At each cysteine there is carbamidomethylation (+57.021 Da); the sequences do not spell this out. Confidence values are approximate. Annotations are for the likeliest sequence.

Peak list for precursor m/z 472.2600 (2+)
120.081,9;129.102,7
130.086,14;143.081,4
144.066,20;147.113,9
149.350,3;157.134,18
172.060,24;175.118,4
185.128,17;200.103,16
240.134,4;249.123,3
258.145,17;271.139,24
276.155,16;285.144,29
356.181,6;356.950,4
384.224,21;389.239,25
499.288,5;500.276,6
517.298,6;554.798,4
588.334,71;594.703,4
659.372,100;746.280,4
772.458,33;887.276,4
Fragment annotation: 147.113 = y1 +K, 276.155 = y2 +E, 389.239 = y3 +L, 517.298 = y4 +Q, 588.334 = y5 +A, 659.372 = y6 +A, 772.458 = y7 +L, 172.060 = b1 +[+42.0106]-E, 285.144 = b2 +L, 356.181 = b3 +A, 129.102 = y1-H2O, 130.086 = y1-NH3, 258.145 = y2-H2O, 499.288 = y4-H2O, 500.276 = y4-NH3, 144.066 = a1, 143.081 = int. AA, 157.134 = int. LA-CO, 185.128 = int. LA, 200.103 = int. AQ, 271.139 = int. AAQ, 384.224 = int. LAAQ
Likeliest peptide: [+42.0106]-ELAAQLEK (confidence 0.99)
PTMs: acetylation on the N-terminus; Chemical formula: C41H70N10O15; Error: +3.4 ppm; Matched intensity: 92%; Species: Homo sapiens; Residues whose order the peaks leave open: none

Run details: Biological source: Homo sapiens. Peptides were produced with trypsin as the protease. The experiment used HCD for fragmentation.